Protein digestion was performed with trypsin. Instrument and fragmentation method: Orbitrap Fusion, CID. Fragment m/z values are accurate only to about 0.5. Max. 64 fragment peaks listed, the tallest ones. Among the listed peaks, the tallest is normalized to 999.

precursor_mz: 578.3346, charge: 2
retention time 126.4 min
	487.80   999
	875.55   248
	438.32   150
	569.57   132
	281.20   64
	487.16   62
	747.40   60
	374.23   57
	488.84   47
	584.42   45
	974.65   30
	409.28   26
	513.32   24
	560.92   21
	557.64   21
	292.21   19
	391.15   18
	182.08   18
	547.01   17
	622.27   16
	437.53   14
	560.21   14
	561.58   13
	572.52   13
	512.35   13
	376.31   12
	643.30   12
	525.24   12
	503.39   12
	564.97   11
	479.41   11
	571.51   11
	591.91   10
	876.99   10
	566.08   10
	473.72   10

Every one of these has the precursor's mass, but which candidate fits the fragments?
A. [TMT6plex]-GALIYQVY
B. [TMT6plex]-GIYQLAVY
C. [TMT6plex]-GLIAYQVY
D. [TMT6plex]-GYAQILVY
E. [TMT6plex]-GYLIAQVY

Final answer: C, [TMT6plex]-GLIAYQVY. Matches among the b and y ions: 8 for A, 4 for B, 10 for C, 4 for D and 6 for E.

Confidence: high, 99%
Assignments: y1 at 182.08 | y2 at 281.20 | y3 at 409.28 | b3 at 513.32 | b4 at 584.42 | b5 at 747.40 | b6 at 875.55 | b7 at 974.65 | p-H2O 2+ at 569.57